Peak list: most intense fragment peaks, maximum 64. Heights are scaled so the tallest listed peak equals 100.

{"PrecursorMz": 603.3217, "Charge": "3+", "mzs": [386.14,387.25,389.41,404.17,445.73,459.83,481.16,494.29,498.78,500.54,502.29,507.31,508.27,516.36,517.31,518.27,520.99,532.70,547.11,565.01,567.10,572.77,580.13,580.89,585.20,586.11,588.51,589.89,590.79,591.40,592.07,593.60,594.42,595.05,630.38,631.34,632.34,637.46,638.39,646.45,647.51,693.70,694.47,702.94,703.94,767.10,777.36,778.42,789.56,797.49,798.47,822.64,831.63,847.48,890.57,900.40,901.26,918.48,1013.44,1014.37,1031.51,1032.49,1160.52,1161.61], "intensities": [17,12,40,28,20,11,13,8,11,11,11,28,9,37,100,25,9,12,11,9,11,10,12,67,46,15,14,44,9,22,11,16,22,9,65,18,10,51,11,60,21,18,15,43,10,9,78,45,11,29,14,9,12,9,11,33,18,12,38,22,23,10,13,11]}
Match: EAIKESMELFLLQEK (99%)
Modifications: none
Elemental formula: C81H134N18O26S
Monoisotopic mass: 1806.9437 Da
Error: -0.3 ppm
Intensity explained: 65%
Neutral mass: 1806.943 Da
Annotation: 517.31 = y4, 777.36 = y6, 580.89 = b10-H2O++, 630.38 = y5, 646.45 = b11++, 637.46 = b11-H2O++, 778.42 = y6 iso1, 589.89 = b10++, 702.94 = b12++, 389.41 = y6++, 1013.44 = b9-H2O, 516.36 = b9++, 900.40 = b8-H2O, 404.17 = y3, 518.27 = y4 iso1, 1031.51 = b9, 1014.37 = b9-H2O iso1, 445.73 = y7++, 901.26 = b8-H2O iso1, 631.34 = y5 iso1, 386.14 = b7-H2O++ or y3-H2O, 1160.52 = b10-H2O, 918.48 = b8, 459.83 = b8++, 1161.61 = b10-H2O iso1, 890.57 = y7, 1032.49 = b9 iso1, 767.10 = b13++

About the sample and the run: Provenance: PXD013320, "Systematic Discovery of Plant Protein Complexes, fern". Species: Ceratopteris richardii. Digestion of the proteins employed trypsin. The instrument was Orbitrap Fusion. Expect fragment mass errors of up to 0.5 m/z.